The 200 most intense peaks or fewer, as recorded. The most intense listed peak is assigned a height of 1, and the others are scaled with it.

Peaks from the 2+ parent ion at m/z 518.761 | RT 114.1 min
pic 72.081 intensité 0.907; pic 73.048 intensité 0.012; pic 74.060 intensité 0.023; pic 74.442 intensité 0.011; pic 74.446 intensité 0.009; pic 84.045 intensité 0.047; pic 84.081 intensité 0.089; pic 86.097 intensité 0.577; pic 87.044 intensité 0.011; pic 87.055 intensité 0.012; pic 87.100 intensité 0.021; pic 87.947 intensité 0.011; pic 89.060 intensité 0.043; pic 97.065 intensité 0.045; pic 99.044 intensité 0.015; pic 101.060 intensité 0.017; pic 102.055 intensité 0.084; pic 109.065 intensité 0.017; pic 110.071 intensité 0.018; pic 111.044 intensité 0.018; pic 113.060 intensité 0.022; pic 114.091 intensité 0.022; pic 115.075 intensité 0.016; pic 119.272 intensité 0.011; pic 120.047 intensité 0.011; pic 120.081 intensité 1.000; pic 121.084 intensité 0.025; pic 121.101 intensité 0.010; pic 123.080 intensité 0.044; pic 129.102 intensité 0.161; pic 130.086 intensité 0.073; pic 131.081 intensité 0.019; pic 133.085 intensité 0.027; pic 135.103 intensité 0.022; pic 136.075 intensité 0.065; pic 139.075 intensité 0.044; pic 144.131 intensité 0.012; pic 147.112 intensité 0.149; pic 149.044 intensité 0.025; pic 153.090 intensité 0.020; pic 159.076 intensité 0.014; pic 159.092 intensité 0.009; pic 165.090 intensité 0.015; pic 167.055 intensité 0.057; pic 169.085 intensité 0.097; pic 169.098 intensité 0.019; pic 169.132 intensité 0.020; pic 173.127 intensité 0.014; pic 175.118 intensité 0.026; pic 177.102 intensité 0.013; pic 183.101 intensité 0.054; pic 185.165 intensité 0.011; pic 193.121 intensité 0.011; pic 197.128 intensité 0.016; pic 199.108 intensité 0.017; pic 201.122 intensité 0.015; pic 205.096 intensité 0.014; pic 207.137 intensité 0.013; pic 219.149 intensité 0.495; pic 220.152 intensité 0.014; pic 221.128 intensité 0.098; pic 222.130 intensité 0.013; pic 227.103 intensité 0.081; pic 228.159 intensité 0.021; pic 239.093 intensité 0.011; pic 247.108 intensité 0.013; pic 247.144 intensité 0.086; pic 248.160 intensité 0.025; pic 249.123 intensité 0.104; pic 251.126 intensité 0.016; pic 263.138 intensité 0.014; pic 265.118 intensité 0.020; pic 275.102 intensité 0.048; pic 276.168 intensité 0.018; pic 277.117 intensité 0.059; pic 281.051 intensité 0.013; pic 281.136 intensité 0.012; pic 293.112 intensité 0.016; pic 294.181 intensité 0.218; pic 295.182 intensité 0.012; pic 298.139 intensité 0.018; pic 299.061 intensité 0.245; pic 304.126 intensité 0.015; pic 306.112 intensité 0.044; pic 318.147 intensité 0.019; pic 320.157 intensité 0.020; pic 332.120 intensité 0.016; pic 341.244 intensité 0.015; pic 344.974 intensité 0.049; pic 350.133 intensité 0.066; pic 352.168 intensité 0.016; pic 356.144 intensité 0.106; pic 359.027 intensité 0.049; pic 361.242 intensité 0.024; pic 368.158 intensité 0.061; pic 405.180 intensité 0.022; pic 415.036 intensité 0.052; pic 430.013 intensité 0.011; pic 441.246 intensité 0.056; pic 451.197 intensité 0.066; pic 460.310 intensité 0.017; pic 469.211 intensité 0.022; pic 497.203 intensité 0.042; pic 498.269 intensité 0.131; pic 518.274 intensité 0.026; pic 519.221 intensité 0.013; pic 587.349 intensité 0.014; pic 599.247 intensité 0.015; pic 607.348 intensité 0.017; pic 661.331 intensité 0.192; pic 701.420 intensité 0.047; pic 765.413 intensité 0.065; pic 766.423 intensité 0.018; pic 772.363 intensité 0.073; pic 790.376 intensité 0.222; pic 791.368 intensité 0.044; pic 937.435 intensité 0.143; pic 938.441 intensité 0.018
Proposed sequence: VFEYGFFK
ID confidence: secure
Mods: none
Share of listed intensity explained: 60%
Observed mass: 1035.507 Da
Stretches of unproven order: none
What each peak is:
| m/z | ion |
|---|---|
| 120.081 | immonium F |
| 72.081 | immonium V |
| 219.149 | a2 |
| 790.376 | y6 |
| 294.181 | y2 |
| 661.331 | y5 |
| 129.102 | y1-H2O |
| 147.112 | y1 |
| 937.435 | y7 |
| 498.269 | y4 |
| 84.081 | immonium K-NH3 |
| 247.144 | b2 |
| 102.055 | immonium E |
| 772.363 | y6-H2O |
| 130.086 | y1-NH3 |
| 350.133 | int EYG |
| 136.075 | immonium Y |
| 368.158 | int YGF |
| 277.117 | int FE |
| 441.246 | y3 |
| 275.102 | int EY-H2O |
| 84.045 | immonium E-H2O |
| 497.203 | int FEYG |
| 121.084 | immonium F M+1 |
| 265.118 | int EY-CO |
| 276.168 | y2-H2O |
| 938.441 | y7 M+1 |
| 332.120 | int EYG-H2O |
| 293.112 | int EY |
| 220.152 | a2 M+1 |
| 205.096 | int GF |
| 177.102 | int GF-CO |
| 295.182 | y2 M+1 |
Apparently also in the isolation window: TFAPEEISAM(ox)VLTK [z=3] - y2 248.160, b2 249.123, b3 320.157, y3 361.242, y4 460.310, y5 607.348, y7 765.413

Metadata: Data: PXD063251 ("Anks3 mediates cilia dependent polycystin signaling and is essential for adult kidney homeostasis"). The specimen is from Mus musculus. Experimental condition: strain: Pkd1 flox/flox; Pax8rtTA; TetOCre; material: primary kidney cell culture; extract: anti-Anks3 immunoprecipitate, 75 kDa gel band. The proteins underwent trypsin digestion. The mass spectrometer used for acquisition was Q Exactive Plus.